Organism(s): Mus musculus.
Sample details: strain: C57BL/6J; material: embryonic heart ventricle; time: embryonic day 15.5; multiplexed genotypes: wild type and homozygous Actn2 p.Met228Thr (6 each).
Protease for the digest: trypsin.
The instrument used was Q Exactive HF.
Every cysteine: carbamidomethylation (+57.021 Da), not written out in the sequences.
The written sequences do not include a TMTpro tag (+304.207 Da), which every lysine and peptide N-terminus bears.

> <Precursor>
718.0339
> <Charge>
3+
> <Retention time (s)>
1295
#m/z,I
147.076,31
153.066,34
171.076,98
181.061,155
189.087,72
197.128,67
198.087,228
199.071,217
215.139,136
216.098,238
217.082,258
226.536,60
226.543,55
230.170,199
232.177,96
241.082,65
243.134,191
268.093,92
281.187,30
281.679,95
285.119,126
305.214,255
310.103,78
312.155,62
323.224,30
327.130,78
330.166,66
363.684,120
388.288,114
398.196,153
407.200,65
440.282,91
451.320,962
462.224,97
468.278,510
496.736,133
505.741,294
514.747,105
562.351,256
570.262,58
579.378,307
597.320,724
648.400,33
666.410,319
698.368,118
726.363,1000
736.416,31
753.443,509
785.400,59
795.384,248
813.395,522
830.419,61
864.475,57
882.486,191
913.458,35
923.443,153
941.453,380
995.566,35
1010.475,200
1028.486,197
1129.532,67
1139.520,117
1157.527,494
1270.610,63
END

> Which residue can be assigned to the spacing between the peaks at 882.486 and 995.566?
Spacing 113.080 -> leucine or isoleucine (L/I), residue mass 113.084.

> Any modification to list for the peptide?
None.

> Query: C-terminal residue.
K = lysine.

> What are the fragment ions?
451.32 = y1 | 579.38 = y2 | 666.41 = y3 | 753.44 = y4 | 882.49 = y5 | 995.57 = y6 | 468.28 = b1 | 597.32 = b2 | 726.36 = b3 | 813.40 = b4 | 941.45 = b5 | 1028.49 = b6 | 1157.53 = b7 | 1270.61 = b8 | 562.35 = y2-NH3 | 281.68 = y2-NH3++ | 648.40 = y3-H2O | 736.42 = y4-NH3 | 864.48 = y5-H2O | 795.38 = b4-H2O | 923.44 = b5-H2O | 1010.48 = b6-H2O | 1139.52 = b7-H2O | 440.28 = a1 | 698.37 = a3 | 785.40 = a4 | 913.46 = a5 | 1129.53 = a7 | 189.09 = internal ES-CO | 198.09 = internal SQ-H2O | 199.07 = internal ES-H2O | 215.14 = internal EL-CO | 216.10 = internal SQ | 217.08 = internal ES | 243.13 = internal EL | 312.16 = internal SEL-H2O | 330.17 = internal SEL | 305.21 = intact tag

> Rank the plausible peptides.
1. YEESQSELESSQK | 99%

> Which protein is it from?
Myosin-6 (Myh6, Q02566), residues 1462 to 1474 (not unique: other genes encoding it, 1).

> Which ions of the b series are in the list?
b1, b2, b3, b4, b5, b6, b7 and b8.

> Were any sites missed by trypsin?
None present.